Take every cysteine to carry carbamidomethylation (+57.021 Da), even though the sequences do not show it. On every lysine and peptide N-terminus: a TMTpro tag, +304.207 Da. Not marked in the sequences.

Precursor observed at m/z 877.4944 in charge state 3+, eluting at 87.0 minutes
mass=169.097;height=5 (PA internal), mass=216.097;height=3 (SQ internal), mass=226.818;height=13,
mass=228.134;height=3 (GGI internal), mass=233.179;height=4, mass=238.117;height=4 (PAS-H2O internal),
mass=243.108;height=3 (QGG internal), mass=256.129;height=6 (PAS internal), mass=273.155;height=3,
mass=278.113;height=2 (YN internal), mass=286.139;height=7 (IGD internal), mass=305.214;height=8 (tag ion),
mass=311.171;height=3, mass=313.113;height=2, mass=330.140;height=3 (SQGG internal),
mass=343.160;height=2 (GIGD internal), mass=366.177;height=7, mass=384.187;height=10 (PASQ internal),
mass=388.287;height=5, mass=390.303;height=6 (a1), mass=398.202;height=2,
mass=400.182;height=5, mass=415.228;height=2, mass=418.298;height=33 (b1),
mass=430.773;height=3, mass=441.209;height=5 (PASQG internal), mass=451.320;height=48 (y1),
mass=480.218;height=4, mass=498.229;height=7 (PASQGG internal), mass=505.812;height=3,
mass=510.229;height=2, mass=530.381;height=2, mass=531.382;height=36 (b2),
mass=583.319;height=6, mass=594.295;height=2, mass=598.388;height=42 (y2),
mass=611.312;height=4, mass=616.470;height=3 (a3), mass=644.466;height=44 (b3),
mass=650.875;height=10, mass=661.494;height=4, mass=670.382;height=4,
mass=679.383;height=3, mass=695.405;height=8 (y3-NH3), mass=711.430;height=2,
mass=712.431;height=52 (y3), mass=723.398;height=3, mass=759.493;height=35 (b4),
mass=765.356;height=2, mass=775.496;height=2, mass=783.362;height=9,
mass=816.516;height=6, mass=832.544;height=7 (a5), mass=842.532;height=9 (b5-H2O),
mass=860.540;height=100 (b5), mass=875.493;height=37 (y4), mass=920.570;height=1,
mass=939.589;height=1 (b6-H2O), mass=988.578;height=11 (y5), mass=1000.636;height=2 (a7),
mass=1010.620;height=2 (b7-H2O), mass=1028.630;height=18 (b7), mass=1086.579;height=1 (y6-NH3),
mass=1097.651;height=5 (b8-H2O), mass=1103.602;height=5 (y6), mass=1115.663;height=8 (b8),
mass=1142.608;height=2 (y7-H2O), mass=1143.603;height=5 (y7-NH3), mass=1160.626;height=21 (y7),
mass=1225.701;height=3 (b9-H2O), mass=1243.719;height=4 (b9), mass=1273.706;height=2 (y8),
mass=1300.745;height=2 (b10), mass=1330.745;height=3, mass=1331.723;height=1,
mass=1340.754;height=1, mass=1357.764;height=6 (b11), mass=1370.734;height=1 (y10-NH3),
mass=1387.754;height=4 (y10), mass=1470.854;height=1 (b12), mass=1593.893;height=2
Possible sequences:
1) ILIN(deam)TPASQGGIGDLYNFK - 0.99
Modifications: deamidation on N4 | Formula: C108[13C]14H194N24[15N]4O35 | Share of listed intensity explained: 84% | Cleavages seen: 17 of 18 | Stretches of unproven order: P6-A7

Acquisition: Proteolysis was carried out with trypsin. The peptides were measured on Orbitrap Fusion Lumos.